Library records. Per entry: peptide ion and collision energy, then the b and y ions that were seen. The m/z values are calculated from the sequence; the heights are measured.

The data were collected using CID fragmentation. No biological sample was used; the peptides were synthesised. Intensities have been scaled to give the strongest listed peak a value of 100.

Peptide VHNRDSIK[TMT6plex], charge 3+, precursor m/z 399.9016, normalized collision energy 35
176.092(2) b3^2+
237.135(30) b2
311.656(11) b5^2+
346.213(4) y4^2+
351.178(2) b3
355.172(9) b6^2+
376.276(42) y1
411.714(11) b7^2+
424.264(4) y5^2+
481.285(100) y6^2+
549.815(23) y7^2+
576.392(5) y3
691.419(2) y4

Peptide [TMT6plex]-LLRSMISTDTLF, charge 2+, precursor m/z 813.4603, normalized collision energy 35
343.254(3) b1
456.338(4) b2
472.302(2) b6^2+
515.818(4) b7^2+
566.341(2) b8^2+
585.795(2) y10^2+
612.439(2) b3
623.855(91) b9^2+
642.337(2) y11^2+
674.379(58) b10^2+
683.325(2) y6
699.471(4) b4
730.921(91) b11^2+
796.409(100) y7
830.512(2) b5
927.449(1) y8
943.596(8) b6
1014.481(1) y9
1030.628(2) b7
1131.676(2) b8
1170.582(2) y10
1246.703(4) b9
1283.666(3) y11
1347.750(5) b10
1460.834(1) b11

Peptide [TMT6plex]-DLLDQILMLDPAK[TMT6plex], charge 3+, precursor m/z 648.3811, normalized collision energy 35
272.686(25) y3^2+
376.276(10) y1
447.313(8) y2
452.262(4) y6^2+
508.804(3) y7^2+
544.366(100) y3
571.365(3) b3
629.376(4) y9^2+
659.393(33) y4
686.392(1) b4
772.477(9) y5
814.451(4) b5
903.517(4) y6
927.535(12) b6
1040.619(15) b7
1171.659(5) b8
1399.770(10) b10

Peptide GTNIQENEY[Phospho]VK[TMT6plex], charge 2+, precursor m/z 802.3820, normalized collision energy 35
273.119(15) b3
376.276(100) y1
386.203(27) b4
475.344(57) y2
481.233(4) y5^2+
514.262(17) b5
545.755(9) y6^2+
609.784(20) y7^2+
643.305(25) b6
666.326(18) y8^2+
718.374(64) y3
723.347(55) y9^2+
757.348(65) b7
773.871(34) y10^2+
847.416(17) y4
886.390(22) b8
961.459(79) y5
1090.502(16) y6
1129.420(18) b9
1218.561(13) y7
1228.488(46) b10
1331.645(25) y8
1445.688(23) y9

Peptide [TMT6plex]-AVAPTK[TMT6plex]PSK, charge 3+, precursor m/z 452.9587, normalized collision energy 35
147.113(2) y1
234.145(4) y2
301.207(4) b1
331.198(36) y3
344.731(6) y4^2+
395.255(6) y5^2+
400.276(15) b2
471.313(15) b3
479.300(2) y7^2+
513.839(100) b6^2+
528.834(7) y8^2+
562.366(4) b7^2+
568.366(3) b4
605.882(11) b8^2+
669.413(2) b5
688.456(3) y4

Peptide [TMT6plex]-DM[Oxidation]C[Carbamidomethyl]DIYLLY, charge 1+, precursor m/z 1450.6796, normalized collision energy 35
652.263(1) b3
767.290(26) b4
880.374(22) b5
1043.438(42) b6
1156.522(79) b7
1269.606(100) b8

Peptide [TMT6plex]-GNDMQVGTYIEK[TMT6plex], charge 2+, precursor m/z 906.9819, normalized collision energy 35
376.276(14) y1
401.235(3) b2
505.318(10) y2
516.262(33) b3
618.402(6) y3
647.302(5) b4
775.361(17) b5
781.466(8) y4
874.429(100) b6
882.513(5) y5
931.451(4) b7
939.535(25) y6
1032.498(5) b8
1038.603(10) y7
1166.662(5) y8
1195.562(6) b9
1297.702(32) y9
1308.646(7) b10
1412.729(3) y10
1437.688(16) b11